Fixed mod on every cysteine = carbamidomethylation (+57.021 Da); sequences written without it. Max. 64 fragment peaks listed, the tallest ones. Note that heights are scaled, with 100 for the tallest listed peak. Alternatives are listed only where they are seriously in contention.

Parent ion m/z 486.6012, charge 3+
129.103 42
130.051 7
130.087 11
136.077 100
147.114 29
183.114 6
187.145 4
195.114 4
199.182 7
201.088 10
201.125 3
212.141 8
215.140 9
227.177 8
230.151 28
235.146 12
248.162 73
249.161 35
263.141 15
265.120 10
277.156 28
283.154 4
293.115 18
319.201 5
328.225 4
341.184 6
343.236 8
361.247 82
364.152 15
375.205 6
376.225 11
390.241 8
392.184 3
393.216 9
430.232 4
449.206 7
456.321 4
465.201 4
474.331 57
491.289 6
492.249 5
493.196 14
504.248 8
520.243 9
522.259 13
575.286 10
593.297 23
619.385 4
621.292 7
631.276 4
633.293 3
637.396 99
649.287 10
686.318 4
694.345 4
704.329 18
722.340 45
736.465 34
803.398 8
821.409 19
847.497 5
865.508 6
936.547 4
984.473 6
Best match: TKYEAEVYILTK
Confidence: 0.99
Molecular formula: C68H108N14O21; Calculated monoisotopic mass: 1456.7813 Da; Matched intensity: 92%; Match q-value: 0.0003; Neutral mass: 1456.782 Da; Termini: one end was not made by the enzyme
Matched peaks: 147.11 is y1 +K, 248.16 is y2 +T, 361.25 is y3 +L, 474.33 is y4 +I, 637.40 is y5 +Y, 319.20 is y5++, 736.47 is y6 +V, 865.51 is y7 +E, 936.55 is y8 +A, 230.15 is b2 +TK, 393.22 is b3 +Y, 522.26 is b4 +E, 593.30 is b5 +A, 722.34 is b6 +E, 821.41 is b7 +V, 984.47 is b8 +Y, 129.10 is y1-H2O, 130.09 is y1-NH3, 343.24 is y3-H2O, 456.32 is y4-H2O, 619.39 is y5-H2O, 847.50 is y7-H2O, 212.14 is b2-H2O, 375.21 is b3-H2O, 504.25 is b4-H2O, 575.29 is b5-H2O, 704.33 is b6-H2O, 803.40 is b7-H2O, 694.35 is a6, 187.15 is int LT-CO, 199.18 is int IL-CO, 201.09 is int EA, 215.14 is int LT, 227.18 is int IL, 235.15 is int VY-CO, 249.16 is int YI-CO, 263.14 is int VY, 265.12 is int YE-CO, 277.16 is int YI, 293.12 is int YE, 328.23 is int ILT, 364.15 is int YEA, 376.23 is int VYI, 390.24 is int YIL, 392.18 is int EVY, 491.29 is int YILT, 492.25 is int KYEA, 493.20 is int YEAE, 136.08 is imm. Y

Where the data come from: Biological source: Candidatus Kuenenia stuttgartensis. The sample: run type: fraction series; strain: CSTR1; material: cell extract; extract: size exclusion fraction F18 (0.5 mL); fraction: F18. Digestion: trypsin. Note that the data were acquired on Orbitrap Fusion with HCD fragmentation.